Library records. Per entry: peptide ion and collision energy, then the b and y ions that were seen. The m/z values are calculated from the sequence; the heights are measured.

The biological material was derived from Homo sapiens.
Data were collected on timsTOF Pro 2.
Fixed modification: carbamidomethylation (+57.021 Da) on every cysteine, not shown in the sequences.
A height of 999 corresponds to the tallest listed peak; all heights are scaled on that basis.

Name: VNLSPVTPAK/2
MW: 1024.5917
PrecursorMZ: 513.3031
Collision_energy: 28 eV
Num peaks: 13
214.119 258 b(2)+
315.203 256 y(3)+
327.203 202 b(3)+
414.235 207 b(4)+
416.250 67 y(4)+
511.287 31 b(5)+
515.319 155 y(5)+
612.372 999 y(6)+
699.404 734 y(7)+
711.404 153 b(7)+
808.456 103 b(8)+
812.488 512 y(8)+
926.531 321 y(9)+

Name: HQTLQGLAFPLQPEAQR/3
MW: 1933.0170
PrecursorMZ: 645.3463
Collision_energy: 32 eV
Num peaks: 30
266.125 211 b(2)+
303.178 86 y(2)+
333.172 265 b(6)++
367.172 227 b(3)+
374.215 166 y(3)+
389.714 243 b(7)++
425.233 326 b(8)++
469.756 303 y(8)++
480.257 185 b(4)+
498.767 319 b(9)++
503.257 396 y(4)+
543.291 153 y(9)++
547.293 287 b(10)++
600.310 999 y(5)+
608.315 217 b(5)+
665.337 539 b(6)+
728.369 351 y(6)+
778.421 498 b(7)+
784.433 207 y(14)++
841.453 246 y(7)+
849.458 980 b(8)+
880.460 144 b(16)++
938.505 575 y(8)+
996.526 373 b(9)+
1085.574 73 y(9)+
1093.579 35 b(10)+
1156.611 217 y(10)+
1206.663 38 b(11)+
1334.722 38 b(12)+
1454.775 99 y(13)+

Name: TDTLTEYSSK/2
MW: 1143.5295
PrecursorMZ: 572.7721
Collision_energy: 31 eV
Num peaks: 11
234.145 524 y(2)+
318.130 376 b(3)+
321.177 583 y(3)+
431.214 583 b(4)+
484.240 692 y(4)+
532.261 425 b(5)+
613.283 504 y(5)+
661.304 524 b(6)+
714.330 752 y(6)+
827.415 366 y(7)+
928.462 999 y(8)+

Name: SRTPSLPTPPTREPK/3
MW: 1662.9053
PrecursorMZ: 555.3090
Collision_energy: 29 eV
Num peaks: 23
345.188 88 b(3)+
364.208 187 y(6)++
370.208 257 b(7)++
373.208 129 y(3)+
412.735 332 y(7)++
420.732 94 b(8)++
463.259 96 y(8)++
469.259 195 b(9)++
511.785 97 y(9)++
529.273 334 b(5)+
529.309 19 y(4)+
630.357 19 y(5)+
642.357 999 b(6)+
646.359 169 b(12)++
710.881 216 b(13)++
710.893 112 y(13)++
727.410 384 y(6)+
739.410 109 b(7)+
824.462 467 y(7)+
840.457 266 b(8)+
925.510 159 y(8)+
1022.563 127 y(9)+
1135.647 94 y(10)+

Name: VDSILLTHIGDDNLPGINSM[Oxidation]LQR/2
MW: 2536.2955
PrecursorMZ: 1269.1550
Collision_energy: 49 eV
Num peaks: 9
563.297 355 y(4)+
742.435 999 b(7)+
879.493 329 b(8)+
992.578 631 b(9)+
1031.530 723 y(9)+
1164.626 131 b(11)+
1258.657 315 y(11)+
1279.653 158 b(12)+
1545.733 342 y(14)+

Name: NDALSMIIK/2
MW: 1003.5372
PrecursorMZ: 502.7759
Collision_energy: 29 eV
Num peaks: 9
230.077 240 b(2)+
260.197 298 y(2)+
373.281 733 y(3)+
414.198 272 b(4)+
504.321 422 y(4)+
591.353 999 y(5)+
704.438 629 y(6)+
775.475 902 y(7)+
890.502 182 y(8)+

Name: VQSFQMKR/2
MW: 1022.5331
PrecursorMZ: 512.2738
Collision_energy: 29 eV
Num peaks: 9
303.214 189 y(2)+
315.166 228 b(3)+
434.254 181 y(3)+
562.313 999 y(4)+
709.381 393 y(5)+
721.334 114 b(6)+
796.413 976 y(6)+
849.429 208 b(7)+
924.472 248 y(7)+

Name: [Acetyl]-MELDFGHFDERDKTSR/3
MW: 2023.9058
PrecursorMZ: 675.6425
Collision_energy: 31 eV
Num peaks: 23
303.101 618 b(2)+
363.199 381 y(3)+
416.185 425 b(3)+
446.236 447 y(7)++
491.294 353 y(4)+
503.749 673 y(8)++
531.212 243 b(4)+
577.283 348 y(9)++
645.813 326 y(10)++
674.324 850 y(11)++
678.280 386 b(5)+
710.304 348 b(11)++
735.302 287 b(6)+
747.858 436 y(12)++
805.371 999 y(13)++
831.865 607 b(13)++
861.913 585 y(14)++
872.361 359 b(7)+
882.388 270 b(14)++
891.464 116 y(7)+
926.435 370 y(15)++
1019.429 132 b(8)+
1134.456 199 b(9)+

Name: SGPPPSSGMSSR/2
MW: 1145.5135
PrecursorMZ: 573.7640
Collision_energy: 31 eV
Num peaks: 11
242.114 64 b(3)+
339.166 142 b(4)+
349.183 137 y(3)+
523.251 92 b(6)+
537.245 119 y(5)+
610.283 109 b(7)+
711.309 292 y(7)+
808.362 636 y(8)+
885.377 71 b(10)+
905.415 999 y(9)+
1002.467 25 y(10)+